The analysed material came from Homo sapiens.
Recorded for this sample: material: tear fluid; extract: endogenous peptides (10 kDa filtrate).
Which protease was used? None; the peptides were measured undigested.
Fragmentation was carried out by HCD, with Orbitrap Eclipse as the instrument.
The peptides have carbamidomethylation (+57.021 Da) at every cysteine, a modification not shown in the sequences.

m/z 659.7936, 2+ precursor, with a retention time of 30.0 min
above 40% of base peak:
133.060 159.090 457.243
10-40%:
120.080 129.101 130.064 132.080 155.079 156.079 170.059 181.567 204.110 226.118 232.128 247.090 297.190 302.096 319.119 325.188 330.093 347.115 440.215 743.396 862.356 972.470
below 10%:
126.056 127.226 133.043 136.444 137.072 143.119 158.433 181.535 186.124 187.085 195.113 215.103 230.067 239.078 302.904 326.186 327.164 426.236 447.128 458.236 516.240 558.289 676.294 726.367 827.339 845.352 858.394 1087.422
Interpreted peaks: 133.060: y1 +N; 232.128: y2 +V; 457.243: y5 +PGA; 558.289: y6 +T; 743.396: y8 +GK; 972.470: y10 +ND; 347.115: b2 +WC; 862.356: b7; 215.103: y2-NH3; 440.215: y5-NH3; 726.367: y8-NH3; 319.119: a2; 155.079: internal PG; 186.124: internal GK; 226.118: internal PGA; 325.188: internal PGAV; 327.164: internal TPGA; 447.128: internal CNDG; 133.043: Imm-C(cam); 159.090: Imm-W
Peptide candidates:
1. WCNDGKTPGAVN (99%)
PTMs: only the fixed ones
Precursor mass error: -3.4 ppm
Explained intensity: 59%
Bonds covered: 6 of 11
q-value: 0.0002
Protein: Lysozyme C (LYZ, P61626)
Protein's organism: Homo sapiens
Neutral mass: 1317.573 Da
Residues whose order the peaks leave open: W1-C2, N3-D4, G5-K6, P8-A10